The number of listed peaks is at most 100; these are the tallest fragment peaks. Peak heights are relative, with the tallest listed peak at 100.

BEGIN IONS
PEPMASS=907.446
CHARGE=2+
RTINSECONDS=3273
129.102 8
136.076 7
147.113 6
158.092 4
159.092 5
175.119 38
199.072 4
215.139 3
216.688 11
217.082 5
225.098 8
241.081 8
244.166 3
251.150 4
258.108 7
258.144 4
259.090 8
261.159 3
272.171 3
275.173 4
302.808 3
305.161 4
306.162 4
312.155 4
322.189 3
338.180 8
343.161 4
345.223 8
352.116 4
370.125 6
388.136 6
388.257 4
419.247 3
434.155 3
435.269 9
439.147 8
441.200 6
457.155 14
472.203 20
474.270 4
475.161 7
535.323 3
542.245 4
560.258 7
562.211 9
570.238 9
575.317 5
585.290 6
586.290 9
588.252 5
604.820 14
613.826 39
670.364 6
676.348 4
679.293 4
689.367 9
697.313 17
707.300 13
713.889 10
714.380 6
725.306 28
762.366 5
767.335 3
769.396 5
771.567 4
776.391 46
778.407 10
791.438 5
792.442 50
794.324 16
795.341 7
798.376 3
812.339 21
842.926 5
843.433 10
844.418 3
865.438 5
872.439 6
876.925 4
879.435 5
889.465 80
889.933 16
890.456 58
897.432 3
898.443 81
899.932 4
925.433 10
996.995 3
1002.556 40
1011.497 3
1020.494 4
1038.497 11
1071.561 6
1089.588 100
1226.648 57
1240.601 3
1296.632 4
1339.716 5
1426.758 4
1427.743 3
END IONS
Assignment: EEESLHSIISNTEAVR 0.90
PTMs: none
Chemical formula: C75H124N22O30
Intensity explained: 68%
Bonds covered: 14 of 15
Protein: Heat shock protein 75 kDa, mitochondrial (Trap1, Q9CQN1)
Fragment ions: 158.092: y1-NH3; 175.119: y1; 199.072: int. ES-H2O; 217.082: int. ES; 225.098: int. HS; 241.081: b2-H2O; 251.150: int. LH; 259.090: b2; 338.180: int. SLH; 345.223: y3; 370.125: b3-H2O; 388.136: b3; 457.155: b4-H2O; 474.270: y4; 475.161: b4; 560.258: a5; 570.238: b5-H2O; 575.317: y5; 588.252: b5; 604.820: y11-H2O(2+); 613.826: y11(2+); 670.364: y12(2+); 689.367: y6; 697.313: a6; 707.300: b6-H2O; 713.889: y13(2+); 725.306: b6; 769.396: y14-H2O(2+); 776.391: y7; 778.407: y14(2+); 794.324: b7-H2O; 812.339: b7; 842.926: y15(2+); 872.439: y8-NH3; 889.465: y8; 897.432: a8; 898.443: prec-H2O(2+); 925.433: b8; 1002.556: y9; 1020.494: b9-H2O; 1038.497: b9; 1071.561: y10-H2O; 1089.588: y10; 1226.648: y11; 1339.716: y12; 1426.758: y13

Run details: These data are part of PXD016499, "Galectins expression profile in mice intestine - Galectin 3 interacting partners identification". Organism(s): Mus musculus. Recorded for this sample: strain: C57BL/6; material: jejunum enterocytes. The digesting enzyme was trypsin. Peptide fragmentation: HCD.